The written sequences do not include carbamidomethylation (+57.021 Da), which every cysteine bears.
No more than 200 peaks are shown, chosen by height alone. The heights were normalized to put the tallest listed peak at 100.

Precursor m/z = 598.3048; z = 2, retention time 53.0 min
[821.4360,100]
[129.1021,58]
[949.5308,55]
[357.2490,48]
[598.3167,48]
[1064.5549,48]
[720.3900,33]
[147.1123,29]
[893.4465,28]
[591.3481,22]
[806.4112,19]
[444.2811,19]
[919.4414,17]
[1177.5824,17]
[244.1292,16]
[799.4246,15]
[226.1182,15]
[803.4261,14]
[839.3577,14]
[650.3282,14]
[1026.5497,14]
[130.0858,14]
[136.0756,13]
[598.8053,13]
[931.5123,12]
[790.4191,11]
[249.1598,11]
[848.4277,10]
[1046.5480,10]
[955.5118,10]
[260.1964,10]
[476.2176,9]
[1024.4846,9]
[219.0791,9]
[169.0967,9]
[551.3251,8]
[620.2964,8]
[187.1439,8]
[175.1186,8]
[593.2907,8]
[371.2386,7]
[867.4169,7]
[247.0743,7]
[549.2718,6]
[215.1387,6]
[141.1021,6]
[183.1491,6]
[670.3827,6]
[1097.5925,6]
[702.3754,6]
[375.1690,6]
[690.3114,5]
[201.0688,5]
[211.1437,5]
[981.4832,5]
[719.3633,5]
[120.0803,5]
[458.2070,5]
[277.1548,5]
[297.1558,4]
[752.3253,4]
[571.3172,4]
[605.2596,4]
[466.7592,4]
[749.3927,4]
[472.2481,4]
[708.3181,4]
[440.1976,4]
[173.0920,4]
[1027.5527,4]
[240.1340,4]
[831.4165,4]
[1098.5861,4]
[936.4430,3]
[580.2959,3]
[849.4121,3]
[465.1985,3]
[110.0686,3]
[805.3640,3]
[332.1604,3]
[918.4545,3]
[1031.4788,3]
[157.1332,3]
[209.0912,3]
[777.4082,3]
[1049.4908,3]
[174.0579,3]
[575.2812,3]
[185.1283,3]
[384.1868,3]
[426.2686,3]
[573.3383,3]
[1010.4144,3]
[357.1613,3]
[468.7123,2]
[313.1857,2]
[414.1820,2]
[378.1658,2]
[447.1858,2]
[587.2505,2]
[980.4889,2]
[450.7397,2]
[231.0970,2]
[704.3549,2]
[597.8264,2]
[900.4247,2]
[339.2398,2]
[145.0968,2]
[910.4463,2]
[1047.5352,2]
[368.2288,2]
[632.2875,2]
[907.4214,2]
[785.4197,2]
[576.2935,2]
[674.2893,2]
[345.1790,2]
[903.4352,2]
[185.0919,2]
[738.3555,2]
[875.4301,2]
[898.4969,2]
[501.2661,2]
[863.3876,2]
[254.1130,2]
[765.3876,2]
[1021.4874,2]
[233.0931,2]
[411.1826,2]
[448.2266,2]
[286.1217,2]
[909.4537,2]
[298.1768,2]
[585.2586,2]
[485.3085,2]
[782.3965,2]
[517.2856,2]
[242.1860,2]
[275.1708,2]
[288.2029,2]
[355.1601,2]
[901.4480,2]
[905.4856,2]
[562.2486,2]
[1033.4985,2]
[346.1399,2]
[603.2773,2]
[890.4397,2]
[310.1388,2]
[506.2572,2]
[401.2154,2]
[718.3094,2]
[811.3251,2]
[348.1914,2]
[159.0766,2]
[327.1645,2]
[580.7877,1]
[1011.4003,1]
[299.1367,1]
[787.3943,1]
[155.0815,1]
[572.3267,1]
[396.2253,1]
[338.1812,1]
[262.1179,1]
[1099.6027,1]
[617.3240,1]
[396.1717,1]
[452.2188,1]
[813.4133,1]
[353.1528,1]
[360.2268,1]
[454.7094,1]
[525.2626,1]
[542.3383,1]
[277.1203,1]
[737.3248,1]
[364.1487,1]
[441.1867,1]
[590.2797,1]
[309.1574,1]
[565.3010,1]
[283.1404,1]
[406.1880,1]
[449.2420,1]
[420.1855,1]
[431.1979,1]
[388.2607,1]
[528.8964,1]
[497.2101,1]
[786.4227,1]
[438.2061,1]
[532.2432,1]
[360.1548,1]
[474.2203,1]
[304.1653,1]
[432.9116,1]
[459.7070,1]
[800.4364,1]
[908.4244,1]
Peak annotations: 120.0803 = imm(F), 129.1021 = y1-H2O, 130.0858 = y1-NH3, 147.1123 = y1, 183.1491 = PL-CO internal, 185.0919 = SP internal, 211.1437 = PL internal, 219.0791 = a2, 231.0970 = TE internal, 242.1860 = y2-H2O, 244.1292 = DK internal, 247.0743 = b2, 260.1964 = y2, 298.1768 = SPL internal, 332.1604 = FSP internal, 339.2398 = y3-H2O, 346.1399 = EFS-H2O internal, 357.1613 = b3-H2O, 357.2490 = y3, 360.1548 = TEF-H2O internal, 364.1487 = EFS internal, 375.1690 = b3, 378.1658 = TEF internal, 420.1855 = b7²⁺, 426.2686 = y4-H2O, 444.2811 = y4, 458.2070 = b4-H2O, 459.7070 = b8-H2O²⁺, 465.1985 = TEFS internal, 466.7592 = y8-NH3²⁺, 468.7123 = b8²⁺, 474.2203 = DKTE internal, 476.2176 = b4, 506.2572 = KTEF internal, 573.3383 = y5-H2O, 587.2505 = b5-H2O, 591.3481 = y5, 605.2596 = b5, 702.3754 = y6-H2O, 720.3900 = y6, 752.3253 = b6, 803.4261 = y7-H2O, 821.4360 = y7, 839.3577 = b7, 931.5123 = y8-H2O, 949.5308 = y8, 1031.4788 = b9-H2O, 1046.5480 = y9-H2O, 1047.5352 = y9-NH3, 1049.4908 = b9, 1064.5549 = y9
Match: MDKTEFSPLK
Confidence: 99%
Competing matches: none
Mods: none
Monoisotopic mass: 1194.5955 Da
Precursor error: -0.3 ppm
Matched intensity: 50%
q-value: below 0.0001
Protein match: DUF4795 domain-containing protein (g.27943, A0A1B6ENX7)
Neutral mass: 1194.595 Da

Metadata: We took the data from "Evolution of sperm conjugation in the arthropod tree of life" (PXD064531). Sample conditions: organism: Cuerna striata; material: spermatostyles (pooled from several males); extract: SDS-PAGE gel slice, in-gel tryptic digest; fraction: gel slice 2. The proteins had been digested by trypsin. Measurements were performed with Orbitrap Fusion Lumos as the instrument.